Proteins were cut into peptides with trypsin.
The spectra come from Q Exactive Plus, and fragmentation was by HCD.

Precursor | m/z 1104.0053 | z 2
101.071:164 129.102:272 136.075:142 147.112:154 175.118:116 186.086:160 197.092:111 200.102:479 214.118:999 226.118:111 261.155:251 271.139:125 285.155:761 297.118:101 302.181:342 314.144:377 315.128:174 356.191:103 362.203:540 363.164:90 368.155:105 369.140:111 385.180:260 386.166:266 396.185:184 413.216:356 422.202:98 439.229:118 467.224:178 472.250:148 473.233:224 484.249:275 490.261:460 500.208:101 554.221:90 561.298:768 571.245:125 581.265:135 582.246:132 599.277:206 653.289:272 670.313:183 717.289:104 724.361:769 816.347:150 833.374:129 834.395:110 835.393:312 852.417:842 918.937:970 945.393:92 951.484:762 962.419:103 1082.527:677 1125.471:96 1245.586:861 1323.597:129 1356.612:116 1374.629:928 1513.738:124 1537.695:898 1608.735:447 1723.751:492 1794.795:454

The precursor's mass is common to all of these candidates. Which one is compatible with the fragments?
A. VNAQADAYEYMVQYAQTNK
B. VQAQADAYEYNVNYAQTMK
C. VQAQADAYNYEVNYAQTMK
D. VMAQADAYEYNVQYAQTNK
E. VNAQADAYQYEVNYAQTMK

Select A (VNAQADAYEYMVQYAQTNK). Matched b and y ions stand at 24 for A, 1 for B, 1 for C, 8 for D and 13 for E.

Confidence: 0.99
Fragment ions: [(101.071, "imm. Q"), (129.102, "y1-H2O"), (136.075, "imm. Y"), (147.112, "y1"), (186.086, "internal NA"), (197.092, "b2-NH3"), (200.102, "internal AQ"), (214.118, "b2"), (261.155, "y2"), (271.139, "internal AQA"), (285.155, "b3"), (314.144, "internal NAQ"), (315.128, "internal QAD"), (362.203, "y3"), (363.164, "internal QYA"), (385.180, "internal NAQA"), (386.166, "internal AQAD"), (396.185, "b4-NH3"), (413.216, "b4"), (467.224, "b5-NH3"), (472.250, "y4-H2O"), (473.233, "y4-NH3"), (484.249, "b5"), (490.261, "y4"), (561.298, "y5"), (581.265, "b6-H2O"), (582.246, "b6-NH3"), (599.277, "b6"), (653.289, "b7-NH3"), (670.313, "b7"), (724.361, "y6"), (816.347, "b8-NH3"), (833.374, "b8"), (835.393, "y7-NH3"), (852.417, "y7"), (945.393, "b9-NH3"), (951.484, "y8"), (962.419, "b9"), (1082.527, "y9"), (1125.471, "b10"), (1245.586, "y10"), (1356.612, "y11-H2O"), (1374.629, "y11"), (1537.695, "y12"), (1608.735, "y13"), (1723.751, "y14"), (1794.795, "y15")]